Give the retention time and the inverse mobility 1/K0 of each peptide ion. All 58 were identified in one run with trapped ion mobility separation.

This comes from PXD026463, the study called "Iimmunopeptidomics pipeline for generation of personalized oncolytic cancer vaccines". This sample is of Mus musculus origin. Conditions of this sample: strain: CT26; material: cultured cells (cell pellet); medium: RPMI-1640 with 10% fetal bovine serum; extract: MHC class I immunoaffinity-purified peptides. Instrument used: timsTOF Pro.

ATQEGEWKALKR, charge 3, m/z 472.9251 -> 1/K0 0.786, RT 13.5 min
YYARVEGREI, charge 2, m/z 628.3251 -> 1/K0 0.999, RT 13.0 min
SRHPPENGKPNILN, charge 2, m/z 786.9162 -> 1/K0 1.033, RT 9.6 min
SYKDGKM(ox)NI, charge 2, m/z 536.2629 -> 1/K0 0.870, RT 1.2 min
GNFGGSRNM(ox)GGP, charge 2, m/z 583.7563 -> 1/K0 0.888, RT 9.0 min
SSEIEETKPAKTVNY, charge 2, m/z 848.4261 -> 1/K0 1.122, RT 12.4 min
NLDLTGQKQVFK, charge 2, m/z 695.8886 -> 1/K0 1.017, RT 15.7 min
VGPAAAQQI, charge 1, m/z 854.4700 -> 1/K0 1.093, RT 15.1 min
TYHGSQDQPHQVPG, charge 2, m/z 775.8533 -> 1/K0 1.009, RT 9.1 min
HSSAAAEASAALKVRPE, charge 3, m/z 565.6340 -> 1/K0 0.935, RT 13.3 min
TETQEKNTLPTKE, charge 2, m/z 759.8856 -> 1/K0 1.047, RT 9.4 min
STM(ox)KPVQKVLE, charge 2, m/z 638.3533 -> 1/K0 0.940, RT 10.2 min
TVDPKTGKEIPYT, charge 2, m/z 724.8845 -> 1/K0 1.035, RT 13.3 min
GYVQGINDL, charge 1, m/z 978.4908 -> 1/K0 0.936, RT 21.5 min
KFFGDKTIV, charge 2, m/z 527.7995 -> 1/K0 0.864, RT 17.4 min
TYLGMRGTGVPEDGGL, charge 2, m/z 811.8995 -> 1/K0 1.051, RT 20.5 min
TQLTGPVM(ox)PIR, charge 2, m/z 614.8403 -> 1/K0 0.944, RT 15.8 min
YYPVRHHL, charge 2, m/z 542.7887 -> 1/K0 0.908, RT 10.8 min
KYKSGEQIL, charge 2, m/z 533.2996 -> 1/K0 0.895, RT 10.3 min
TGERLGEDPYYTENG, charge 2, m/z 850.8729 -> 1/K0 1.083, RT 15.8 min
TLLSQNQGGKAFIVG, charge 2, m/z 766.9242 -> 1/K0 1.063, RT 20.7 min
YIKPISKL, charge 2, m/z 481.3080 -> 1/K0 0.845, RT 14.4 min
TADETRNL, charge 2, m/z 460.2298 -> 1/K0 0.807, RT 8.6 min
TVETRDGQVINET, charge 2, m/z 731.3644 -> 1/K0 1.003, RT 12.3 min
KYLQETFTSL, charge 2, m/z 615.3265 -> 1/K0 0.947, RT 20.9 min
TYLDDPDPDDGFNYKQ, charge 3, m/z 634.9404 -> 1/K0 0.890, RT 20.1 min
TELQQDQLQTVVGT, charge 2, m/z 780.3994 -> 1/K0 1.043, RT 21.2 min
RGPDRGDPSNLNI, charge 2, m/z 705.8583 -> 1/K0 0.988, RT 13.2 min
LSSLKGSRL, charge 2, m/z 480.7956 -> 1/K0 0.878, RT 15.3 min
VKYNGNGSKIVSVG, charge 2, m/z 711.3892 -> 1/K0 1.012, RT 12.1 min
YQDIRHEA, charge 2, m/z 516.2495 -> 1/K0 0.869, RT 10.6 min
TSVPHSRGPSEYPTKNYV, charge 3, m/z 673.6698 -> 1/K0 0.876, RT 12.1 min
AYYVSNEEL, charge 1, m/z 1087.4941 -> 1/K0 1.203, RT 19.7 min
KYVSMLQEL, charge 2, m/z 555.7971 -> 1/K0 0.887, RT 21.8 min
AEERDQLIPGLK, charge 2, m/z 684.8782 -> 1/K0 1.013, RT 17.3 min
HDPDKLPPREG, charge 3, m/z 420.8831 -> 1/K0 0.756, RT 8.4 min
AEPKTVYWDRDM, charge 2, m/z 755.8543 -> 1/K0 1.028, RT 15.7 min
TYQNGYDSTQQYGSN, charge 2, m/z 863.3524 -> 1/K0 1.109, RT 13.7 min
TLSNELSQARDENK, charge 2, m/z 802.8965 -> 1/K0 1.083, RT 11.8 min
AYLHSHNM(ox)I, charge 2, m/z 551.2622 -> 1/K0 0.916, RT 9.6 min
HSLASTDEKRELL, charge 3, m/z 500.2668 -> 1/K0 0.857, RT 12.2 min
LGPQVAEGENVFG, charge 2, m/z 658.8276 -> 1/K0 0.968, RT 23.0 min
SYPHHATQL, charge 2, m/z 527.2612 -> 1/K0 0.876, RT 8.9 min
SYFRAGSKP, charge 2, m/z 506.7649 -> 1/K0 0.860, RT 9.4 min
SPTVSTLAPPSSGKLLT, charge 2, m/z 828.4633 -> 1/K0 1.096, RT 20.7 min
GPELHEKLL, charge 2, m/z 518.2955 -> 1/K0 0.881, RT 16.7 min
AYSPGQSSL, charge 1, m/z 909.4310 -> 1/K0 1.142, RT 14.5 min
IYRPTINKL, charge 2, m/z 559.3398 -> 1/K0 0.932, RT 14.3 min
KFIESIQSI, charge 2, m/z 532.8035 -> 1/K0 0.880, RT 20.2 min
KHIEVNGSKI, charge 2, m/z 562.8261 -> 1/K0 0.921, RT 10.5 min
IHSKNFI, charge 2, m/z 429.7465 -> 1/K0 0.831, RT 12.2 min
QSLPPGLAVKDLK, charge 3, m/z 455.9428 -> 1/K0 0.813, RT 17.1 min
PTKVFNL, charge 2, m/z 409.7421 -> 1/K0 0.777, RT 20.7 min
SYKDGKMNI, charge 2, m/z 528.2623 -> 1/K0 0.893, RT 10.9 min
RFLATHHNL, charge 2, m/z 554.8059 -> 1/K0 0.910, RT 9.4 min
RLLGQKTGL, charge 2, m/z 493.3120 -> 1/K0 0.882, RT 11.6 min
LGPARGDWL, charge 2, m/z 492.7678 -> 1/K0 0.838, RT 20.0 min
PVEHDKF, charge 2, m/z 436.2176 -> 1/K0 0.798, RT 11.0 min